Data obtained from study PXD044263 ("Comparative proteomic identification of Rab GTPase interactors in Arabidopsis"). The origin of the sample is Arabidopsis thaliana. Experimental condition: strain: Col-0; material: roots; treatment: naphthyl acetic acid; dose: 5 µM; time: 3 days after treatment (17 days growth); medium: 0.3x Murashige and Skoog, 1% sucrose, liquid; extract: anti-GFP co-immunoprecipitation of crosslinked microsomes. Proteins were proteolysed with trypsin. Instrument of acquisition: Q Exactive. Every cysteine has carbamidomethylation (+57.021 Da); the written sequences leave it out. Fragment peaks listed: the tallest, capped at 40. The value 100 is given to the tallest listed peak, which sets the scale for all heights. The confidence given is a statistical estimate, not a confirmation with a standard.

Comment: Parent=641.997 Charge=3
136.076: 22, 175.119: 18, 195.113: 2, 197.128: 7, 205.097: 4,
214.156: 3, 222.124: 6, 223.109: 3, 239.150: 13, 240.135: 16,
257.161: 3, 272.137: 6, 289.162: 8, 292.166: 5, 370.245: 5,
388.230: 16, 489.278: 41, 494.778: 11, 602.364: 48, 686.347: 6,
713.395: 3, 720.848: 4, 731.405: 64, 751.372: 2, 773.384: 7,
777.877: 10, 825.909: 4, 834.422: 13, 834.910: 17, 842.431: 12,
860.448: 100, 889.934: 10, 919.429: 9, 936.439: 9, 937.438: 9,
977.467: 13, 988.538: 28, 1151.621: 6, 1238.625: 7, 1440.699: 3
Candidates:
1. KQLNSDSYKEELTVNR (0.99)
Modifications: none
Formula: C81H134N24O30
Explained intensity: 90%
Cleavages seen: 13 of 15
Residues whose order the peaks leave open: K1-Q2, S5-D6
Interpreted peaks:
- 175.119: y(1)
- 289.162: y(2)
- 388.230: y(3)
- 489.278: y(4)
- 602.364: y(5)
- 731.405: y(6)
- 860.448: y(7)
- 988.538: y(8)
- 494.778: y(8)++
- 1151.621: y(9)
- 1238.625: y(10)
- 1440.699: y(12)
- 720.848: y(12)++
- 777.877: y(13)++
- 834.422: y(14)++
- 257.161: b(2)
- 370.245: b(3)
- 686.347: b(6)
- 773.384: b(7)
- 936.439: b(8)
- 272.137: y(2)-NH3
- 713.395: y(6)-H2O
- 842.431: y(7)-H2O
- 825.909: y(14)-NH3++
- 889.934: y(15)-NH3++
- 239.150: b(2)-H2O
- 240.135: b(2)-NH3
- 919.429: b(8)-NH3
- 292.166: internal YK
- 136.076: imm(Y)
- 937.438: b(8) 13C